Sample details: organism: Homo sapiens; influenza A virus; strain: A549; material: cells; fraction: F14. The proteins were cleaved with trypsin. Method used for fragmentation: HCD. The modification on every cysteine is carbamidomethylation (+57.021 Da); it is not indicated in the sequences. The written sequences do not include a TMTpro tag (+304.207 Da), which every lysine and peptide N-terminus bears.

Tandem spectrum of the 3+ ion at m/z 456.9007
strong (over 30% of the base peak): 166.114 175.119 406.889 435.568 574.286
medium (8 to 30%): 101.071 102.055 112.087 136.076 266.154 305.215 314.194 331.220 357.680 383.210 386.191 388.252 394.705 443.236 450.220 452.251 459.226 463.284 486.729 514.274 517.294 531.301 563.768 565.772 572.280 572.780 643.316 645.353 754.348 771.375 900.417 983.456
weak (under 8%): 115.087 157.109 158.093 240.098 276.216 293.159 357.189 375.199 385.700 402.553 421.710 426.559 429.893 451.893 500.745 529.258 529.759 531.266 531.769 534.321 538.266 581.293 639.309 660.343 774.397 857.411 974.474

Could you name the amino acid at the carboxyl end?
Arginine (R)

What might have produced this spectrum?
1) M[Oxidation]EQEAERR [0.99]

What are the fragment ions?
101.071 (immonium Q) | 102.055 (immonium E) | 112.087 (immonium R-NH3) | 157.109 (y1-H2O) | 158.093 (y1-NH3) | 166.114 (y2++) | 175.119 (y1) | 266.154 (y4++) | 305.215 (whole tag) | 314.194 (y2-NH3) | 331.220 (y2) | 357.189 (int AER) | 385.700 (y6-H2O++) | 386.191 (y6-NH3++) | 394.705 (y6++) | 435.568 (precursor-CH4SO+++) | 443.236 (y3-NH3) | 450.220 (y7-H2O++) | 452.251 (b1) | 459.226 (y7++) | 514.274 (y4-NH3) | 517.294 (b2-CH4SO) | 531.301 (y4) | 581.293 (b2) | 643.316 (y5-NH3) | 645.353 (b3-CH4SO) | 660.343 (y5) | 771.375 (y6-NH3) | 774.397 (b4-CH4SO) | 900.417 (y7-NH3) | 974.474 (b6-CH4SO)

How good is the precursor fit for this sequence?
Expected m/z 456.9002; deviation +1.1 ppm.

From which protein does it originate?
RNA-binding protein 25 (RBM25, P49756, Homo sapiens), residues 565 to 572.

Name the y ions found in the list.
y1, y2, y4, y5, y6 and y7.